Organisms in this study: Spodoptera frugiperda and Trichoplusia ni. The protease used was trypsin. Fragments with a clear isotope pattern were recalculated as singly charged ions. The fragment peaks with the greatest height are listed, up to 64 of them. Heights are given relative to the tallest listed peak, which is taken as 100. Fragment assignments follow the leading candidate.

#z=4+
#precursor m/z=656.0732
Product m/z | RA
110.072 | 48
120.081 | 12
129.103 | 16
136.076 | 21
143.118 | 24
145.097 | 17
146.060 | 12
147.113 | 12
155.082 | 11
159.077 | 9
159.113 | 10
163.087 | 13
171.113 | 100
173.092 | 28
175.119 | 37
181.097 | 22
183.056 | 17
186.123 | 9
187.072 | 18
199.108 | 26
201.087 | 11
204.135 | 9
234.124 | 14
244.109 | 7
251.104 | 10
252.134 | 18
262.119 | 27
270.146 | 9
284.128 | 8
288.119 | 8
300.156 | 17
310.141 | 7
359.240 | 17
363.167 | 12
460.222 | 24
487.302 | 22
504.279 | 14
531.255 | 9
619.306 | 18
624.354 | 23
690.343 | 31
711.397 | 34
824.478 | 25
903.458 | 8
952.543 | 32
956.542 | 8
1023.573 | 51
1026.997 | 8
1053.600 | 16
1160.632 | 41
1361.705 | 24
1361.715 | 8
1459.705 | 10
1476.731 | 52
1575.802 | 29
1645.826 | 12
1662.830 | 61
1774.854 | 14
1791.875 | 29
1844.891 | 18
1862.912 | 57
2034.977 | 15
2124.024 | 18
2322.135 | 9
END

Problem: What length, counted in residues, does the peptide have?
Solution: The peptide is 24 residues long.

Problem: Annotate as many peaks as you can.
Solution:
110.072 → immonium H
143.118 → a2
145.097 → int. TA-CO
155.082 → int. TA-H2O
159.077 → int. GE-CO
171.113 → b2
173.092 → int. TA
175.119 → y1
181.097 → int. PT-H2O
187.072 → int. GE
199.108 → int. PT
201.087 → int. AE
234.124 → int. AW(kyn)-CO
252.134 → int. PTA-H2O
262.119 → int. AW(kyn)
270.146 → int. PTA
288.119 → int. AES
300.156 → b3
359.240 → y3
363.167 → int. TAW(kyn)
460.222 → int. PTAW(kyn)
487.302 → y4
531.255 → int. PTAW(kyn)A
624.354 → y5
711.397 → y6
824.478 → y7
1023.573 → y9
1026.997 → y18^2
1160.632 → y10
1361.705 → y12
1459.705 → y13-NH3
1476.731 → y13
1575.802 → y14
1662.830 → y15
1774.854 → y16-NH3
1791.875 → y16
1844.891 → y17-H2O
1862.912 → y17
2034.977 → y18-H2O
2124.024 → y19
2322.135 → y21

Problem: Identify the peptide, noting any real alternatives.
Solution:
1. LGEPTAW(kyn)AESVDNSHAQLSHQAIR (high)

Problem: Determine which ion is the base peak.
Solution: m/z: 171.113 | Ion: b2 | Description: the first 2 residues (LG), charge 1+

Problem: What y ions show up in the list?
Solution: y1, y3, y4, y5, y6, y7, y9, y10, y12, y13, y14, y15, y16, y17, y18, y19 and y21.